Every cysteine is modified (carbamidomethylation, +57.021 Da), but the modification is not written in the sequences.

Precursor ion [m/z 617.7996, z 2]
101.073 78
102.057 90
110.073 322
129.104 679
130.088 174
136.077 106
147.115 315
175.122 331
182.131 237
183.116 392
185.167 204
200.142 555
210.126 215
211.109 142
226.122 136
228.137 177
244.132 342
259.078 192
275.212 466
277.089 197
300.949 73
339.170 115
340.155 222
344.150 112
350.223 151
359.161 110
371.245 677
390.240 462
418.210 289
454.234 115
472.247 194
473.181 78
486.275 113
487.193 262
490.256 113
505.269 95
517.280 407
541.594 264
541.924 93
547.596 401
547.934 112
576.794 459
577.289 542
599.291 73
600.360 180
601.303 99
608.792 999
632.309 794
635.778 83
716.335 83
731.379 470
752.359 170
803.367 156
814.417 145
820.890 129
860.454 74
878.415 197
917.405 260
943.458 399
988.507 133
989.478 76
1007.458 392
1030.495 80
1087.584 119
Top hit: QVEM(ox)VDVNER (prob. 99%)
Mods: oxidation on M4
Elemental formula: C49H83N15O20S
Error: +15.1 ppm
Backbone bonds with an ion: 7 of 9
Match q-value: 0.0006
Measured neutral mass: 1233.585 Da
Order not shown by the fragments: Q1-V2, N8-E9
Assignments:
101.073 78 a1
102.057 90 E immonium
110.073 322 ?
129.104 679 ?
130.088 174 ?
136.077 106 ?
147.115 315 ?
175.122 331 y1
182.131 237 ?
183.116 392 ?
185.167 204 ?
200.142 555 a2
210.126 215 b2-H2O
211.109 142 b2-NH3
226.122 136 ?
228.137 177 b2
244.132 342 ?
259.078 192 ?
275.212 466 ?
277.089 197 ?
300.949 73 ?
339.170 115 b3-H2O
340.155 222 b3-NH3
344.150 112 ?
350.223 151 ?
359.161 110 ?
371.245 677 ?
390.240 462 ?
418.210 289 y3
454.234 115 ?
472.247 194 ?
473.181 78 ?
486.275 113 ?
487.193 262 b4-NH3
490.256 113 ?
505.269 95 ?
517.280 407 y4
541.594 264 ?
541.924 93 ?
547.596 401 ?
547.934 112 ?
576.794 459 ?
577.289 542 ?
599.291 73 ?
600.360 180 ?
601.303 99 ?
608.792 999 precursor-H2O 2+
632.309 794 y5
635.778 83 ?
716.335 83 ?
731.379 470 y6
752.359 170 ?
803.367 156 ?
814.417 145 y7-CH4SO
820.890 129 ?
860.454 74 ?
878.415 197 y7
917.405 260 ?
943.458 399 y8-CH4SO
988.507 133 ?
989.478 76 ?
1007.458 392 y8
1030.495 80 ?
1087.584 119 ?

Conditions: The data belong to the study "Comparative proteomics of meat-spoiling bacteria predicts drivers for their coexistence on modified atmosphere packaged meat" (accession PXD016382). Conditions of this sample: material: bacterial cells; medium: meat simulation medium; time: exponential growth phase. Proteins were proteolysed with trypsin. Acquisition details: instrument Q Exactive HF-X, fragmentation HCD.